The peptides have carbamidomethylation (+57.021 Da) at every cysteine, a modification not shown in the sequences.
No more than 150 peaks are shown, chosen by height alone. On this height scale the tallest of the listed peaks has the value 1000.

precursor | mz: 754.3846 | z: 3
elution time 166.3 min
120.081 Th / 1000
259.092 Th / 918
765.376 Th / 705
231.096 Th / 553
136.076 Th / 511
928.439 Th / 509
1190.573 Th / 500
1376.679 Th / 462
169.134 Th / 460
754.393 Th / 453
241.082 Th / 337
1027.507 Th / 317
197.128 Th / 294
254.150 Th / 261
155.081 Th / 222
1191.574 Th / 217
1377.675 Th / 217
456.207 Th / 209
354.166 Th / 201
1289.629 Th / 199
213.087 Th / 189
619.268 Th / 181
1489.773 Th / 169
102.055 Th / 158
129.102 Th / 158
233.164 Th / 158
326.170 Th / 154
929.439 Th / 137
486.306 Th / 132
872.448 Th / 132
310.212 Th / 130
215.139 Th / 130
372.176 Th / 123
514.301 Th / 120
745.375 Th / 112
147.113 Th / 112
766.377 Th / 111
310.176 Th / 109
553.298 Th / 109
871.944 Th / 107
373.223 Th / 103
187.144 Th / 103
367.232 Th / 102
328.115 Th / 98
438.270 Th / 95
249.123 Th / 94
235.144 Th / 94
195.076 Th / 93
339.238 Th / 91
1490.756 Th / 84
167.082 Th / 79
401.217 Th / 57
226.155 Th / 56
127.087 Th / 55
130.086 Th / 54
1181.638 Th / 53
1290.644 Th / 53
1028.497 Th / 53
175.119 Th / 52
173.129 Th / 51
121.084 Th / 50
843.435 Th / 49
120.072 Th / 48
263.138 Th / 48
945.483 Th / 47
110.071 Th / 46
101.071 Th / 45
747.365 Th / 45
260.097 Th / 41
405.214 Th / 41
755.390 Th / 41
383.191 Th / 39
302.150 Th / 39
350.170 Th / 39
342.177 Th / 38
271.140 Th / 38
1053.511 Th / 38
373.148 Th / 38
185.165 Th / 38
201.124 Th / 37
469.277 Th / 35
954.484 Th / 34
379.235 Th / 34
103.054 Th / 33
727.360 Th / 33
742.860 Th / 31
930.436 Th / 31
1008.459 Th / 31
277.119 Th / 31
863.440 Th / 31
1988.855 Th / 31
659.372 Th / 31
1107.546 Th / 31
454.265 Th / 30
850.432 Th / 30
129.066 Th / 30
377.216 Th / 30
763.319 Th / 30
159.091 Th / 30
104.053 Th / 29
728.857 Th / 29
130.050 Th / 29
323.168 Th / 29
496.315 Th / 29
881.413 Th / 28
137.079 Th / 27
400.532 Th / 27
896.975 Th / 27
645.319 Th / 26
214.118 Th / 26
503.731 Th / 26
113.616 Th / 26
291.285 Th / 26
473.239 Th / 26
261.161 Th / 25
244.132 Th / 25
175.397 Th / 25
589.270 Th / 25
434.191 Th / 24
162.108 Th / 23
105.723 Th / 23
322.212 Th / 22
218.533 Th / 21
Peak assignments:
* 102.055 = a1
* 120.081 = imm(F)
* 121.084 = imm(F) M+1
* 127.087 = int GP-CO
* 129.102 = y1-H2O
* 130.086 = y1-NH3
* 136.076 = imm(Y)
* 137.079 = imm(Y) M+1
* 147.113 = y1
* 155.081 = int GP
* 169.134 = int PV-CO
* 173.129 = int LS-CO
* 197.128 = int PV
* 201.124 = int LS
* 213.087 = int PD
* 231.096 = a2
* 233.164 = int IF-CO
* 235.144 = int VY-CO
* 241.082 = b2-H2O
* 254.150 = int GPV
* 259.092 = b2
* 260.097 = b2 M+1
* 261.161 = int IF
* 263.138 = int VY
* 302.150 = int FGP
* 310.176 = y2
* 310.212 = int PVL
* 328.115 = int PDD
* 350.170 = int SVY
* 354.166 = b3-H2O
* 367.232 = int GPVL
* 372.176 = b3
* 383.191 = y6²⁺
* 401.217 = int FGPV
* 438.270 = y3
* 456.207 = y7-NH3²⁺
* 496.315 = int PVLSV
* 553.298 = y4
* 619.268 = int PDDKY
* 645.319 = y10²⁺
* 659.372 = int PVLSVY
* 745.375 = y12²⁺
* 747.365 = y6-H2O
* 765.376 = y6
* 766.377 = y6 M+1
* 843.435 = y14²⁺
* 863.440 = y15-NH3²⁺
* 871.944 = y15²⁺
* 872.448 = y15²⁺ M+1
* 928.439 = y7
* 929.439 = y7 M+1
* 930.436 = y7 M+2
* 945.483 = y16²⁺
* 954.484 = b9-H2O
* 1027.507 = y8
* 1190.573 = y9
* 1191.574 = y9 M+1
* 1289.629 = y10
* 1376.679 = y11
* 1377.675 = y11 M+1
* 1489.773 = y12
Interpretation: EEIFGPVLSVYVYPDDKYK
Probability correct: 99%
Mods: none | Bond coverage: 15 of 18 | Protein: Delta-1-pyrroline-5-carboxylate dehydrogenase, mitochondrial (ALDH4A1, P30038) | Residues: 446-464 | Organism: Homo sapiens | Order taken from the database: P6-V7, P14-D15

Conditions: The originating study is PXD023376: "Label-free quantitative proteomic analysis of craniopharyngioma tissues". The sample was sourced from Homo sapiens. Recorded for this sample: material: tumor tissue; clinical group: papillary craniopharyngioma. Proteolysis: trypsin. MS2 spectra: HCD, acquired on Q Exactive Plus.